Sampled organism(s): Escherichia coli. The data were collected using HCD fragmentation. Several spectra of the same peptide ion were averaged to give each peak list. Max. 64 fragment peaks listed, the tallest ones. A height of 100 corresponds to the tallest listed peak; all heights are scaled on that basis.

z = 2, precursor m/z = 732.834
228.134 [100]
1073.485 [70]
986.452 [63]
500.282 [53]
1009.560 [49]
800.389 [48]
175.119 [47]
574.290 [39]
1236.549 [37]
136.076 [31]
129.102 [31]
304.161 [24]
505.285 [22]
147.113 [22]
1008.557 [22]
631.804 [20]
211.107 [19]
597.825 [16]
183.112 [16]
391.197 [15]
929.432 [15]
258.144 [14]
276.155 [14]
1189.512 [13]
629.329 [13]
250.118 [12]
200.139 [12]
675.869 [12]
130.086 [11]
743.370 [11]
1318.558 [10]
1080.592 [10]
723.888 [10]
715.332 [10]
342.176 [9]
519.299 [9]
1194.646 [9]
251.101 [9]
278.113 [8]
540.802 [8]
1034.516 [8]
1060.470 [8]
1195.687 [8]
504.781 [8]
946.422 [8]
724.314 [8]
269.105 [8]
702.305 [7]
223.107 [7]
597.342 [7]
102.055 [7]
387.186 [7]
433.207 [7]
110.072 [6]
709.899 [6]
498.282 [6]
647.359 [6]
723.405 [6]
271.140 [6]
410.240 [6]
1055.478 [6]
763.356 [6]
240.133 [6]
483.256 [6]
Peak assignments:
mz,ion
102.055,immonium E
136.076,immonium Y
175.119,y1
211.107,b2-H2O
304.161,y2
483.256,y4-NH3
500.282,y4
629.329,y5
724.314,prec-NH3^2+
743.370,y6
800.389,y7
929.432,y8
986.452,y9
1055.478,y10-H2O
1073.485,y10
1236.549,y11
Peptide: LN[Deamidated]YSGEGNEPVER
Probability: 99%
Close rivals: none close
PTMs: deamidation on N2 | Monoisotopic mass: 1463.6529 Da | Cleavages seen: 10 of 12 | Order not shown by the fragments: L1-N2, P10-V11